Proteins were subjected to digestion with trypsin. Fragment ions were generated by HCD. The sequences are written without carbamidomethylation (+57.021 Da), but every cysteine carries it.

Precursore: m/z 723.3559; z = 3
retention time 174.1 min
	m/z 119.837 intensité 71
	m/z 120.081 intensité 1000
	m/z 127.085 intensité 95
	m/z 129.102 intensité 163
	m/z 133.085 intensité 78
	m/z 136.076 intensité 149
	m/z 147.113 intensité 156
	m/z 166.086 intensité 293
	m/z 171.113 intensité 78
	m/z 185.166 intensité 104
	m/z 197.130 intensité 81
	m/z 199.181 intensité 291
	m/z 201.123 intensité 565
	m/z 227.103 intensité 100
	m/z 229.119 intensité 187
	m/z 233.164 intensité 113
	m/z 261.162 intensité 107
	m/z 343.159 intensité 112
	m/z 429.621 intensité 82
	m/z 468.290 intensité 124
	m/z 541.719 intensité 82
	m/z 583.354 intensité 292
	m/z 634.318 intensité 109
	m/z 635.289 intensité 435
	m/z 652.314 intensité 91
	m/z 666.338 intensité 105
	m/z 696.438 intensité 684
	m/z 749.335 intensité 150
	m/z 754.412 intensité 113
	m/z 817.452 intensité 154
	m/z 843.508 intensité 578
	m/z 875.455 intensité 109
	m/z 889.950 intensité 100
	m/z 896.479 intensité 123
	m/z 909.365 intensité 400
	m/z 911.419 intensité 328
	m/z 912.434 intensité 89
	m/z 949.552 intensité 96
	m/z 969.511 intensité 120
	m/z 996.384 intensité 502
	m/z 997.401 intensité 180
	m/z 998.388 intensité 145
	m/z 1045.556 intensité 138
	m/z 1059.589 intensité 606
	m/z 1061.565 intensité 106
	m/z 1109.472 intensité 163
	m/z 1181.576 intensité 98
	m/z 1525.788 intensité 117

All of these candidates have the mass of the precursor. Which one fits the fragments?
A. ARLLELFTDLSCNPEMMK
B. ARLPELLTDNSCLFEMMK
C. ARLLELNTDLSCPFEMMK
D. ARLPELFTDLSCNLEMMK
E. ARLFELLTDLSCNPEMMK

Best fit: A
Counting the matched b and y ions gives 10 for A, 2 for B, 4 for C, 1 for D and 8 for E.

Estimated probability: 99%
Peak annotations:
immonium F: 120.08
y1-H2O+: 129.10
y1+: 147.11
internal LS: 201.12
internal PE: 227.10
internal DL: 229.12
internal LF-CO: 233.16
internal LF: 261.16
b5+: 583.35
y5+: 635.29
b6+: 696.44
y6+: 749.34
b7+: 843.51
y7+: 909.37
y8+: 996.38
b9+: 1059.59
y9+: 1109.47